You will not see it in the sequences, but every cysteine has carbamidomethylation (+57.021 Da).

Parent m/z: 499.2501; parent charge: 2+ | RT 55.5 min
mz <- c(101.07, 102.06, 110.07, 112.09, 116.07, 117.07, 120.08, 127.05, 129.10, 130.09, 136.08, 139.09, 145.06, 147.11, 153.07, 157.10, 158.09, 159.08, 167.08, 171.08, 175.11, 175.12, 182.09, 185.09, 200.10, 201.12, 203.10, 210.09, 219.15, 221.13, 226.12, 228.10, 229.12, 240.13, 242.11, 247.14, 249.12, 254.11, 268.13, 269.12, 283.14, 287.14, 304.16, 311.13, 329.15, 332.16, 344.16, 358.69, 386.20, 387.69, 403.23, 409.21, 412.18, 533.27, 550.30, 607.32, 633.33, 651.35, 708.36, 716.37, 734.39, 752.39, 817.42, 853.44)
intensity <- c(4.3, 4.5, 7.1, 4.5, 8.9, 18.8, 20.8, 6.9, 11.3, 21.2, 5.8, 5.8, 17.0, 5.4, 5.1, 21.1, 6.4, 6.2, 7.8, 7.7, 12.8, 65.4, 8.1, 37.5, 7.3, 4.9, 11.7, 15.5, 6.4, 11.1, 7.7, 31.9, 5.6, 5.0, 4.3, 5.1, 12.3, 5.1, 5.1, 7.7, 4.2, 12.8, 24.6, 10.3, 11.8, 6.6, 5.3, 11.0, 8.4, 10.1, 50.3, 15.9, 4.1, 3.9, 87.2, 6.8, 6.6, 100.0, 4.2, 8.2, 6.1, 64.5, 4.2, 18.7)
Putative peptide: GSTTTFVER, probability 99%
Modifications: none
Chemical formula: C42H68N12O16
Error: -2.0 ppm
Cleavages seen: 7 of 8
Source protein: Sulfate-binding protein (sbp, A0ABR4R9Y7)
Protein positions: 212-220
Taxon: Bordetella bronchiseptica
Neutral mass: 996.486 Da
Residues the ladder does not order: G1-S2
Fragment matches:
y5	651.35
y4	550.30
y1	175.12
y6	752.39
y3	403.23
int(TT-H2O)	185.09
b3-H2O	228.10
y2	304.16
immonium F	120.08
a2	117.07
y7	853.44
b2	145.06
y2-NH3	287.14
int(TT-CO)	175.11
int(TF)	249.12
b4-H2O	329.15
int(TT)	203.10
int(TF-CO)	221.13
y3-NH3	386.20
b2-H2O	127.05
y5-H2O	633.33
y1-NH3	158.09
int(FV-CO)	219.15
y6-H2O	734.39
int(VE)	229.12
int(FV)	247.14
int(VE-CO)	201.12
immonium R-NH3	112.09
immonium E	102.06
y4-NH3	533.27

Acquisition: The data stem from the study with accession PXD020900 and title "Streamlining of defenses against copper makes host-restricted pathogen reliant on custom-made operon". Material from Bordetella bronchiseptica was analysed. Proteins were digested with trypsin. Instrument: Q Exactive.